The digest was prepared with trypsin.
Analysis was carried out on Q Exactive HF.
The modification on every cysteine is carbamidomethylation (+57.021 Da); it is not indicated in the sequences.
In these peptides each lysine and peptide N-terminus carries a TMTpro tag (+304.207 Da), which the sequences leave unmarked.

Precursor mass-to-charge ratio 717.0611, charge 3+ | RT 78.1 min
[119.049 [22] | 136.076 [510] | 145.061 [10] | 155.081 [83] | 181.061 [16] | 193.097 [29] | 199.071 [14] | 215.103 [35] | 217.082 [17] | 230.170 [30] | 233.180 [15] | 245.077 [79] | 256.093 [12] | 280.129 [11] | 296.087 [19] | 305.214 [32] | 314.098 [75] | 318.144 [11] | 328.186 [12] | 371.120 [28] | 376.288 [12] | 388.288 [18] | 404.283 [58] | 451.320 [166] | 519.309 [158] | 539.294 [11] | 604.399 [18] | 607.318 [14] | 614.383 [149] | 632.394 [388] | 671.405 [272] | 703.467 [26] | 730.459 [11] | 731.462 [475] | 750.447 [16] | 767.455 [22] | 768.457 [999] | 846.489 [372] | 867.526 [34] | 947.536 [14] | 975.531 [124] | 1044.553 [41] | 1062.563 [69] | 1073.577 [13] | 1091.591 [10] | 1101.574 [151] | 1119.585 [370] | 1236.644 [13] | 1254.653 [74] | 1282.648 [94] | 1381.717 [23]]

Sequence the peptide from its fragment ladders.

The precursor ion (m/z 717.0611, charge 3+) has a neutral mass of 2148.161 Da.

Here is the y series, read from the C-terminus and starting from water plus a proton (19.018):
y1 451.320: +432.302 = K(+304.21)
y2 614.383: +163.063 = Y
y3 671.405: +57.022 = G
y4 768.457: +97.052 = P
y5 867.526: +99.069 = V
Taking the last y ion from MH+ leaves 1281.64 = a gap, not read here

Stepping through the b ions from the N-terminus, beginning from a proton (1.007):
b1 404.283: +403.276 = V with the terminal +304.21
b2 519.309: +115.026 = D
b3 632.394: +113.085 = L/I
b4 731.462: +99.068 = V
b5 846.489: +115.027 = D
b6 975.531: +129.042 = E
b7 1062.563: +87.032 = S
b8 1119.585: +57.022 = G
b9 1282.648: +163.063 = Y
b10 1381.717: +99.069 = V

Match: VDLVDESGYVPGYK, calculated mass 2148.160 Da. The mass differences alone cannot distinguish L from I.

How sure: high
Peak labels: 451.32 (y1); 614.38 (y2); 671.41 (y3); 768.46 (y4); 867.53 (y5); 404.28 (b1); 519.31 (b2); 632.39 (b3); 731.46 (b4); 846.49 (b5); 975.53 (b6); 1062.56 (b7); 1119.59 (b8); 1282.65 (b9); 1381.72 (b10); 750.45 (y4-H2O); 1044.55 (b7-H2O); 1101.57 (b8-H2O); 376.29 (a1); 604.40 (a3); 703.47 (a4); 947.54 (a6); 1091.59 (a8); 1254.65 (a9); 145.06 (int SG); 155.08 (int PG); 199.07 (int ES-H2O); 215.10 (int VD); 217.08 (int ES); 245.08 (int DE); 318.14 (int PGY); 328.19 (int DLV); 136.08 (Y immonium); 305.21 (cleaved tag)